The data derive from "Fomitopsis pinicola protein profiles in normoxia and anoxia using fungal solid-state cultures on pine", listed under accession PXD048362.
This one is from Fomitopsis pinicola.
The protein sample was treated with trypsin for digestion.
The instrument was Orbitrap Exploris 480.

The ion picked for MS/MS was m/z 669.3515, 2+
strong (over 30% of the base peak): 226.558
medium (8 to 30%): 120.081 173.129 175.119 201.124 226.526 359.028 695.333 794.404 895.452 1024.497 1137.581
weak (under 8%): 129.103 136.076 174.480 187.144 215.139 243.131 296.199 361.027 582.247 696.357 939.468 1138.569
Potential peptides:
  VTLETVLEYDR (firm)
Elemental formula: C59H96N14O21
Precursor mass error: +0.7 ppm
Explained intensity: 37%
Bonds covered: 7 of 10
Neutral mass: 1336.688 Da
Fragment ions:
| m/z | ion |
|---|---|
| 136.076 | immonium Y |
| 173.129 | a2+ |
| 175.119 | y1+ |
| 201.124 | b2+ |
| 296.199 | b3-H2O+ |
| 582.247 | y4+ |
| 695.333 | y5+ |
| 794.404 | y6+ |
| 895.452 | y7+ |
| 1024.497 | y8+ |
| 1137.581 | y9+ |